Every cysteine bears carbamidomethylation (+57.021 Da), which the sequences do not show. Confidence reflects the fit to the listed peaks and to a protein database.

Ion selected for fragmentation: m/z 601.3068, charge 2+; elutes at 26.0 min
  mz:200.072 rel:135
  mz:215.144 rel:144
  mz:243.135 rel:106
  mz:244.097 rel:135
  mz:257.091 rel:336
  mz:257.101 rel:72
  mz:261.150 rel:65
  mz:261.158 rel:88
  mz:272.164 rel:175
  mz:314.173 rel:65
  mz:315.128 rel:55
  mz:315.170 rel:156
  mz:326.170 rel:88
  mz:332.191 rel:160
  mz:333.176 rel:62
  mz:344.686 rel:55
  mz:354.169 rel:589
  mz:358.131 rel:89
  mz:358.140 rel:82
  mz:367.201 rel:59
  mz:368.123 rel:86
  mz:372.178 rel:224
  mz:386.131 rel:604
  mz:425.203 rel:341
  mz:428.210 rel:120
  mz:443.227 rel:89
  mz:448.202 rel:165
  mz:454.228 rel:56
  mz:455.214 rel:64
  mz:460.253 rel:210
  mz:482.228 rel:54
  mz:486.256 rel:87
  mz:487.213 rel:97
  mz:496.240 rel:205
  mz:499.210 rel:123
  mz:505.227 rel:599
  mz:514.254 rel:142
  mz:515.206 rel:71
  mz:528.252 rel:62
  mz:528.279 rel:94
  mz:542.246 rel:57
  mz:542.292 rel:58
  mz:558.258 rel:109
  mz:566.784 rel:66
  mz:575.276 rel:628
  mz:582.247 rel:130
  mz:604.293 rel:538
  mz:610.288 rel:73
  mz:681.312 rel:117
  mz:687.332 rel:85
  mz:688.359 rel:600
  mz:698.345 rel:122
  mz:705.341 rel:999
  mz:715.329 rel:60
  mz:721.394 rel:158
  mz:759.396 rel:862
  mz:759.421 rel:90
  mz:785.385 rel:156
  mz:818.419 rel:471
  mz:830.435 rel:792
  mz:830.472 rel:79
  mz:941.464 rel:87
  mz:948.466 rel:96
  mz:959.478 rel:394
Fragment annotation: 261.16 y(2) +NK, 332.19 y(3) +A, 460.25 y(4) +Q, 575.28 y(5) +D, 688.36 y(6) +I, 344.69 y(6)(2+), 759.40 y(7) +A, 830.44 y(8) +A, 959.48 y(9) +E, 243.14 b(2) +EL, 372.18 b(3) +E, 514.25 b(5) +AA, 941.46 b(9), 315.17 y(3)-NH3, 443.23 y(4)-NH3, 558.26 y(5)-NH3, 528.28 y(10)-NH3(2+), 354.17 b(3)-H2O, 425.20 b(4)-H2O, 496.24 b(5)-H2O, 486.26 a(5), 314.17 internal-LEA, 315.13 internal-DQA
Possible identities: {"ELEAAIDQANK": "very high, 99%"}
Modified residues: none | Formula: C50H84N14O20 | Theoretical neutral mass: 1200.5986 Da | Precursor mass error: +0.3 ppm | Backbone bonds with an ion: 8 of 10 | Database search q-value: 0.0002 | Measured neutral mass: 1200.599 Da

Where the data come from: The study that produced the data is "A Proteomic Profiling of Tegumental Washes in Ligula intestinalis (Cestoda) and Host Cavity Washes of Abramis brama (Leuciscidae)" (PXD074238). The study characterises the host–parasite interface between Ligula intestinalis plerocercoids and their fish host, the common bream. Proteomes of tegumental washes from the parasite surface and of body cavity washes from infected and uninfected bream were compared, with each sample run in duplicate. Sample conditions: extract: PBS wash with protease inhibitors. Proteolysis was carried out with trypsin. Measured on timsTOF Pro.